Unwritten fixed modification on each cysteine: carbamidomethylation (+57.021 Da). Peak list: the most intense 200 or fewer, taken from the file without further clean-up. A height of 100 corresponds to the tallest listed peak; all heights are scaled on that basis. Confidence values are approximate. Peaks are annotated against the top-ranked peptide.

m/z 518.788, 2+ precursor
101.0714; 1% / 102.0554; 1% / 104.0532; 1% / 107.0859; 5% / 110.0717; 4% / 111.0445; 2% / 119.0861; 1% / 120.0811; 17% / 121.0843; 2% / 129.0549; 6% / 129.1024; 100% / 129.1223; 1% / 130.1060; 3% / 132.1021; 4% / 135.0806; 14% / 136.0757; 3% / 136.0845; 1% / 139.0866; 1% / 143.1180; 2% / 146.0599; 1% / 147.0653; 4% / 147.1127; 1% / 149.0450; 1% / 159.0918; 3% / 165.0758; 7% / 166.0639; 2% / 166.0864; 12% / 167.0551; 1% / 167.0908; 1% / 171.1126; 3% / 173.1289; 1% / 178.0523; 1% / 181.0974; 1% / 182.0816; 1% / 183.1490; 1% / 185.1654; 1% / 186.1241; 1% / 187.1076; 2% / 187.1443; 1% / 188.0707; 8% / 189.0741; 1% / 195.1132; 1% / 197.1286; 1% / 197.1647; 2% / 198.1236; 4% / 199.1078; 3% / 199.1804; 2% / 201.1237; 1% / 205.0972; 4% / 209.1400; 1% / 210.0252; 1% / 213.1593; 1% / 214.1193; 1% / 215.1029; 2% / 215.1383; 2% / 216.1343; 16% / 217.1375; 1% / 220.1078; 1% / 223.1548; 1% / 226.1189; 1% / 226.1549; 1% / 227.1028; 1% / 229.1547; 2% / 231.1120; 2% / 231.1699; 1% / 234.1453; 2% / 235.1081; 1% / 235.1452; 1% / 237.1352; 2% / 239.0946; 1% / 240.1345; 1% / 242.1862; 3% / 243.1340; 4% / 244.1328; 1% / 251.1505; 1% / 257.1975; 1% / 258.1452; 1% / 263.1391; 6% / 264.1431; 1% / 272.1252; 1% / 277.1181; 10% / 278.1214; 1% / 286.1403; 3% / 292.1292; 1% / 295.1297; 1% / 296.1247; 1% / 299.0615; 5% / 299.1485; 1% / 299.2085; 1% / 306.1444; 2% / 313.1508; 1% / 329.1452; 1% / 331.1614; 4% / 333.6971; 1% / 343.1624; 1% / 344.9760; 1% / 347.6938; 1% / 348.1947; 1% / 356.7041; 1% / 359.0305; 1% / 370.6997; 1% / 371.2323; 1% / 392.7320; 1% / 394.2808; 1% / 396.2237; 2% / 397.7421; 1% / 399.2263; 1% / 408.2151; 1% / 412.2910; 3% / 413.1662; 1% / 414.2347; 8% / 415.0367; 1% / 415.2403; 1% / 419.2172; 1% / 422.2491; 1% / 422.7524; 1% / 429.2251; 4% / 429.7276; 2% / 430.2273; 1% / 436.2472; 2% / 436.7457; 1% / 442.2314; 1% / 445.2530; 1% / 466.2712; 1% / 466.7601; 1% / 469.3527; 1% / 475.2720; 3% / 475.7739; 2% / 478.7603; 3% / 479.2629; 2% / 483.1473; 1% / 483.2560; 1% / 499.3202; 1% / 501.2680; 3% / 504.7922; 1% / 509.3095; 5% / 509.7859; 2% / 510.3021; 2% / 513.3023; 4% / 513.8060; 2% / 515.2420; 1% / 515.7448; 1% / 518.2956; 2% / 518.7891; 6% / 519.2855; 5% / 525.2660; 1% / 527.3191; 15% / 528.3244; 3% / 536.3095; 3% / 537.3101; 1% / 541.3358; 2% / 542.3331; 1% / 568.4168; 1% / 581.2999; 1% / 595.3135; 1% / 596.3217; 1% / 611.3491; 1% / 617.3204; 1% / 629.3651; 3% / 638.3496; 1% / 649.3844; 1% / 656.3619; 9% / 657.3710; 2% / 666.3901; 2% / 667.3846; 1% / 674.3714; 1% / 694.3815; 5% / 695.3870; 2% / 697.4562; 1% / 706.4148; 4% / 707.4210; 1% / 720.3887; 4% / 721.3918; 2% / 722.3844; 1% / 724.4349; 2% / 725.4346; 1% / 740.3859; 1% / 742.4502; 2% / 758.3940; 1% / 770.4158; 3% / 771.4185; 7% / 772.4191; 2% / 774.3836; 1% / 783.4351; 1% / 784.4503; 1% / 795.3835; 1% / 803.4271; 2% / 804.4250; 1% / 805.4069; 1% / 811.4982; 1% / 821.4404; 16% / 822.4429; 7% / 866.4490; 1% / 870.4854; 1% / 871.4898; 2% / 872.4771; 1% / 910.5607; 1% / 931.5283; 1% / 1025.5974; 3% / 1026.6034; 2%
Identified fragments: imm E = 102.06, imm F = 120.08, imm F M+1 = 121.08, y1 = 166.09, y1 M+1 = 167.09, b2-18 = 198.12, b2-17 = 199.11, b2 = 216.13, b2 M+1 = 217.14, y2-18 = 277.12, y2-18 M+1 = 278.12, internal N(+0.98)GL = 286.14, y2 = 295.13, internal GLK = 299.21, b3-18 = 313.15, b3 = 331.16, internal KIE = 371.23, y3 = 408.22, internal GLKI = 412.29, internal KN(+0.98)GL = 414.23, internal KN(+0.98)GL M+1 = 415.24, b8^2 = 436.25, b8^2 M+1 = 436.75, y8-18^2 = 466.27, y8-17^2 = 466.76, y8^2 = 475.27, y8^2 M+1 = 475.77, b5-18 = 483.26, b5 = 501.27, prec-18^2 = 509.79, y4-18 = 518.30, prec^2 = 518.79, y4 = 536.31, y4 M+1 = 537.31, b6-18 = 611.35, b6 = 629.37, y6 = 706.41, y6 M+1 = 707.42, b7-18 = 724.43, b7-18 M+1 = 725.43, b7 = 742.45, y7-18 = 803.43, y7-18 M+1 = 804.43, y7 = 821.44, y7 M+1 = 822.44, b8 = 871.49, y8-18 = 931.53
Candidate: SKN(+0.98)GLKIEF [0.99]
Mods: deamidation on N3; Formula: C47H77N11O15; Monoisotopic mass: 1035.5601 Da; Explained intensity: 29%; Taxon: Homo sapiens; Neutral mass: 1035.561 Da; Residues the ladder does not order: G4-L5

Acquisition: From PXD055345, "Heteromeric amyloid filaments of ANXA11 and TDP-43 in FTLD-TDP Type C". Sample species: Homo sapiens. Experimental condition: material: prefrontal cortex, sarkosyl-insoluble filament extract; clinical group: FTLD-TDP type C; extract: sarkosyl-insoluble, chymotrypsin digest; fraction: 3. Protease: chymotrypsin. Precursors were fragmented using HCD; instrument: Q Exactive Plus.